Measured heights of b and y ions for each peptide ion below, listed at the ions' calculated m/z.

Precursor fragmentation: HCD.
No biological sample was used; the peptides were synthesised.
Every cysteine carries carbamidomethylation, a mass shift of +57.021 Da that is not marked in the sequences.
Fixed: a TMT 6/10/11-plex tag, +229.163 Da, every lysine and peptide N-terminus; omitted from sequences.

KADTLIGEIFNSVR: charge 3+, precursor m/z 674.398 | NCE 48
175.119	270	y1
274.187	50	y2
294.218	60	b1^2+
329.736	40	b2^2+
361.219	50	y3
387.250	999	b3^2+
437.774	250	b4^2+
475.262	40	y4
494.316	160	b5^2+
550.858	60	b6^2+
579.368	90	b7^2+
587.428	20	b1
622.331	50	y5
643.890	110	b8^2+
735.415	50	y6
773.492	50	b3
874.540	20	b4
921.479	70	y8
987.624	20	b5
1034.563	30	y9
1248.695	20	y11

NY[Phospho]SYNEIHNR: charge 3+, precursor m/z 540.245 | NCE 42
175.119	539	y1
213.614	400	y3^2+
270.156	50	y4^2+
289.162	450	y2
344.213	739	b1
426.221	999	y3
539.305	450	y4
587.243	529	b2
668.347	270	y5
674.275	769	b3
782.390	210	y6
837.338	240	b4
945.454	30	y7
951.381	220	b5
1080.424	120	b6

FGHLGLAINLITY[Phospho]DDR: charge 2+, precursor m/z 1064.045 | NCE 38
175.119	869	y1
290.146	999	y2
377.239	410	b1
434.260	350	b2
571.319	759	b3
576.840	230	b9^2+
633.382	100	b10^2+
684.403	400	b4
722.348	719	y12^2+
741.424	280	b5
749.250	140	y5
854.509	280	b6
925.546	380	b7
1038.630	150	b8
1089.461	120	y8
1202.545	140	y9
1273.582	100	y10
1378.841	110	b11
1443.688	360	y12
1556.772	120	y13

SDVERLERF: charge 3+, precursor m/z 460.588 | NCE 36
166.086	50	y1
226.119	20	y3^2+
317.202	60	b1
322.187	90	y2
360.711	90	y5^2+
408.724	140	b5^2+
425.233	10	y6^2+
432.229	999	b2
451.230	90	y3
465.266	30	b6^2+
474.767	360	y7^2+
529.788	190	b7^2+
531.298	270	b3
564.314	190	y4
660.340	120	b4

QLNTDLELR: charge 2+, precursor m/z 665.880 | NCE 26
175.119	220	y1
288.203	959	y2
358.229	170	b1
471.313	80	b2
530.330	939	y4
585.356	40	b3
645.357	30	y5
801.430	999	b5
860.447	90	y7
914.514	100	b6
973.531	170	y8
1043.557	969	b7
1156.641	190	b8

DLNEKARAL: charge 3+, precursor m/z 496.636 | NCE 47
132.102	170	y1
203.139	90	y2
345.197	999	b1
359.240	80	y3
394.271	60	y5^2+
430.277	290	y4
458.281	430	b2
458.793	20	y6^2+
515.814	350	y7^2+
529.816	290	b5^2+
565.335	130	b6^2+
572.324	440	b3
701.367	210	b4
1030.621	10	y7

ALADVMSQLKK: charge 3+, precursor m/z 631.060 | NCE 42
301.207	569	b1
367.270	40	y2^2+
376.276	999	y1
414.291	280	b2
423.812	50	y3^2+
485.328	160	b3
487.842	40	y4^2+
531.358	80	y5^2+
596.878	60	y6^2+
600.355	639	b4
646.412	100	y7^2+
699.424	190	b5
703.926	20	y8^2+
733.534	90	y2
739.444	50	y9^2+
795.986	50	y10^2+
830.464	90	b6
846.618	60	y3
917.496	40	b7
1045.555	40	b8
1061.708	60	y5
1158.639	30	b9
1192.749	40	y6
1406.844	10	y8

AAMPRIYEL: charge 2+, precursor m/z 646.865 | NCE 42
132.102	50	y1
261.145	20	y2
301.207	260	b1
372.244	529	b2
378.723	420	b5^2+
424.208	20	y3
435.265	30	b6^2+
503.285	999	b3
516.797	40	b7^2+
581.318	70	b8^2+
790.446	140	y6
921.486	40	y7
992.523	100	y8